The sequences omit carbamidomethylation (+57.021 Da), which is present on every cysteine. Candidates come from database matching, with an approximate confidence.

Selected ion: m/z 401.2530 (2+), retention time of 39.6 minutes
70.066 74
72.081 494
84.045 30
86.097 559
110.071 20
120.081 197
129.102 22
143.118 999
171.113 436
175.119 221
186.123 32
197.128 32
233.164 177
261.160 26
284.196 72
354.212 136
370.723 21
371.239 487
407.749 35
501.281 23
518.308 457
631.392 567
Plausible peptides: {"AVLFPVR": "very high, 99%"}
Elemental formula: C39H64N10O8; Error: +0.7 ppm; Cleavages seen: 4 of 6; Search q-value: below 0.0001; Protein match: DNA polymerase, beta-like region (RAM_32845, A0A9R0P2A6); Location: 172-178; Residues the ladder does not order: A1-V2, P5-V6
Assignments: imm(P) = 70.066; imm(V) = 72.081; imm(L/I) = 86.097; imm(F) = 120.081; a2 = 143.118; b2 = 171.113; y1 = 175.119; internal PV = 197.128; internal LF-CO = 233.164; internal LF = 261.160; b3 = 284.196; y3-NH3 = 354.212; y3 = 371.239; y4-NH3 = 501.281; y4 = 518.308; y5 = 631.392

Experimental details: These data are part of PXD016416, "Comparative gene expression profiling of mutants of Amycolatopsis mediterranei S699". Species of origin: Amycolatopsis mediterranei S699. Sample details: material: cells. Proteins were proteolysed with trypsin. The measurements were made on Q Exactive.